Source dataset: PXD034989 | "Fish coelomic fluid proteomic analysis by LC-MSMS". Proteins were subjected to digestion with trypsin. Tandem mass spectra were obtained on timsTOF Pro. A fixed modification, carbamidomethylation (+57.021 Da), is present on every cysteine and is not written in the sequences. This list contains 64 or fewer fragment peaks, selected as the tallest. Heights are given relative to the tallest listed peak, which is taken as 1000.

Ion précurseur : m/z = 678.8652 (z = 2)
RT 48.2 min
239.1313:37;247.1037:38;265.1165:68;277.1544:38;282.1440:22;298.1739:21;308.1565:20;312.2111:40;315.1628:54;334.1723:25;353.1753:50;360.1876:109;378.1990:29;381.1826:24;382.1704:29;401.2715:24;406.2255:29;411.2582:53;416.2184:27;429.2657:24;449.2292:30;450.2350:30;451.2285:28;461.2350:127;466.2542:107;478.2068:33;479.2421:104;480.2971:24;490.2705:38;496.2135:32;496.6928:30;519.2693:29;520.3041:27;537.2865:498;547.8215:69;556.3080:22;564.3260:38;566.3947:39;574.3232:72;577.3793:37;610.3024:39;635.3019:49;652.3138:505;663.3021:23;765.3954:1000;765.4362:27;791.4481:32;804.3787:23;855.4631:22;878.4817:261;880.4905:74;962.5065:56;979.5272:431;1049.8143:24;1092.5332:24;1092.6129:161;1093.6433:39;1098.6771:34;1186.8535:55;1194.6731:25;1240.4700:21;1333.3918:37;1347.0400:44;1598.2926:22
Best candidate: YTITIIDAPGHR
How sure: 50%
Lower-ranked matches: YTLTIIDAPGHR (prob. 50%)
The I/L forms fit the peaks equally well.
Marked peaks (first sequence):
b2-18: 247.1037
b2: 265.1165
b3-18: 360.1876
b3: 378.1990
internal TITI: 429.2657
y4-17: 449.2292
b4-18: 461.2350
y4: 466.2542
b4: 479.2421
y9(2+): 490.2705
y5: 537.2865
b5-18: 574.3232
y6: 652.3138
y7: 765.3954
y8: 878.4817
y9-17: 962.5065
y9: 979.5272
y10: 1092.6129